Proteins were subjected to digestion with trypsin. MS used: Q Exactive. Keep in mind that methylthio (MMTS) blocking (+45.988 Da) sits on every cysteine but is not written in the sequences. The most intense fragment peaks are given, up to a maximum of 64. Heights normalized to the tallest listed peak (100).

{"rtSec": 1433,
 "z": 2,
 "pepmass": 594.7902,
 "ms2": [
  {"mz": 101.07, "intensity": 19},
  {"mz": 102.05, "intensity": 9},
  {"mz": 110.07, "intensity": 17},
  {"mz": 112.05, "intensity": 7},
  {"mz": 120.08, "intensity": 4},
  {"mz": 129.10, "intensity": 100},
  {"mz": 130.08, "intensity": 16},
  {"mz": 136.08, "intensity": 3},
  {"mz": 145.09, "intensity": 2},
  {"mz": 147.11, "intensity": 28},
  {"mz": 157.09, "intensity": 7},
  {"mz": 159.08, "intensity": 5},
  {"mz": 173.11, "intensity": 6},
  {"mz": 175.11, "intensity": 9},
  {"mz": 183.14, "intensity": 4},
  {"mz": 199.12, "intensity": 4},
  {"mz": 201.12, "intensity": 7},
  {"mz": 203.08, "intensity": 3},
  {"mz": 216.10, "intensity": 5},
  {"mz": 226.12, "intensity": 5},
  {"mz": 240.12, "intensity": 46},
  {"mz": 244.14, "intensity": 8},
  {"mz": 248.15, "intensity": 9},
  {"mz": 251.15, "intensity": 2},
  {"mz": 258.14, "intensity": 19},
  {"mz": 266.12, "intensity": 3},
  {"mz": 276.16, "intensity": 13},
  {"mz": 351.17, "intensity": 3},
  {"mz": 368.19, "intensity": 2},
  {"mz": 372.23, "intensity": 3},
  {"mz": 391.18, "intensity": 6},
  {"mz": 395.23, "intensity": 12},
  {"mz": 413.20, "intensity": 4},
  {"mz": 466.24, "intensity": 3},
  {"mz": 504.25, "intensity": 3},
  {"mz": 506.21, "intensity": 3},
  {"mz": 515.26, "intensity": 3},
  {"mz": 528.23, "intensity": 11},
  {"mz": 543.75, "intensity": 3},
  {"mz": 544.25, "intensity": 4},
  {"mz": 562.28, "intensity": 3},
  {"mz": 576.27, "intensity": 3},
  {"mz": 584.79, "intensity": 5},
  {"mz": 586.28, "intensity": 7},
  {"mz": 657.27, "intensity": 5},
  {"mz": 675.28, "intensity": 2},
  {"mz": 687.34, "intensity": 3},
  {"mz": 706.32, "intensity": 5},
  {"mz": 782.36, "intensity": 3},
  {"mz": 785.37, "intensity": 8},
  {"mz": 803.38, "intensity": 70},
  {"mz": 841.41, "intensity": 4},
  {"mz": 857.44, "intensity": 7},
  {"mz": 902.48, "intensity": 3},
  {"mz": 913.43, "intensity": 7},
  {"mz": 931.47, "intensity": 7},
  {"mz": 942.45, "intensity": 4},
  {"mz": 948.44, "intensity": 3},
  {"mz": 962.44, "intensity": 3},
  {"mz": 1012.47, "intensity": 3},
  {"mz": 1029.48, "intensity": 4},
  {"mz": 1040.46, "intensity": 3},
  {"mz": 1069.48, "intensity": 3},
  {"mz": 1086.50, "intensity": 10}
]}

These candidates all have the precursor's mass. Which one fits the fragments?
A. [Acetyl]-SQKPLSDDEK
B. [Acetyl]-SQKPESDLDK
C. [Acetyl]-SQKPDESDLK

A - [Acetyl]-SQKPLSDDEK.

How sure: 0.99
Matched peaks: 147.11 = y1 | 276.16 = y2 | 391.18 = y3 | 506.21 = y4 | 706.32 = y6 | 803.38 = y7 | 931.47 = y8 | 466.24 = y8++ | 913.43 = b8 | 785.37 = y7-H2O | 368.19 = b3-H2O | 102.05 = a1 | 586.28 = prec-NH3++ | 413.20 = internal-PLSD | 528.23 = internal-PLSDD